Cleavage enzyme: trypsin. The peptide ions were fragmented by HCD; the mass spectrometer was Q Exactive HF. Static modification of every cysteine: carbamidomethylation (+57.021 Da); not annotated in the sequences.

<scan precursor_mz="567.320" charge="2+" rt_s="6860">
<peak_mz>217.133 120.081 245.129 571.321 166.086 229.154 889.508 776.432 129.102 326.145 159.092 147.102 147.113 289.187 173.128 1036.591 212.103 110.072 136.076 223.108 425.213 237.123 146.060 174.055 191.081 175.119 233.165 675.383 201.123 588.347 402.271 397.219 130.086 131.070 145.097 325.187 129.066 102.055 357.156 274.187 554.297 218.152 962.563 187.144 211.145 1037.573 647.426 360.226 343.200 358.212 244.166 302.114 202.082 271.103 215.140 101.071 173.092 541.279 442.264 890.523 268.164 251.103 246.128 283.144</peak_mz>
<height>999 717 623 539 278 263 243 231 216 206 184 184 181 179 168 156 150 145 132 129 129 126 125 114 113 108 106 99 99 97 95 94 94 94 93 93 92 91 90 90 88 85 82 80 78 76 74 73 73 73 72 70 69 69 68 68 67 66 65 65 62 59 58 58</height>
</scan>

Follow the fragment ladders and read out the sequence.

Precursor m/z = 567.320, charge = 2+, neutral mass = 1132.625 Da.

In the y series, reading runs from the C-terminus and begins at water plus a proton (19.018):
y1 147.113: +128.095 = K
y2 218.152: +71.039 = A
y3 289.187: +71.035 = A
y4 402.271: +113.084 = L/I
y5 588.347: +186.076 = W
y6 675.383: +87.036 = S
y7 776.432: +101.049 = T
y8 889.508: +113.076 = L/I
y9 1036.591: +147.083 = F
End of the y ladder to MH+: 97.04 = P

The b series goes from the N-terminus, and its starting value is a proton (1.007):
b2 245.129: +244.122 = a gap (could be F + P, or L/I + M, in either order)
b3 358.212: +113.083 = L/I

This spectrum was matched to PFITSWLAAK, which has a computed mass of 1132.628 Da. The masses do not tell L from I, so that choice is not read from the ladders.

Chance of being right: 99%
Marked peaks:
| m/z | ion |
|---|---|
| 217.133 | a2 |
| 120.081 | imm(F) |
| 245.129 | b2 |
| 571.321 | y5-NH3 |
| 889.508 | y8 |
| 776.432 | y7 |
| 129.102 | y1-H2O |
| 159.092 | imm(W) |
| 147.113 | y1 |
| 289.187 | y3 |
| 1036.591 | y9 |
| 675.383 | y6 |
| 201.123 | y2-NH3 |
| 588.347 | y5 |
| 402.271 | y4 |
| 130.086 | y1-NH3 |
| 218.152 | y2 |
| 187.144 | IT-CO internal |
| 358.212 | b3 |
| 215.140 | IT internal |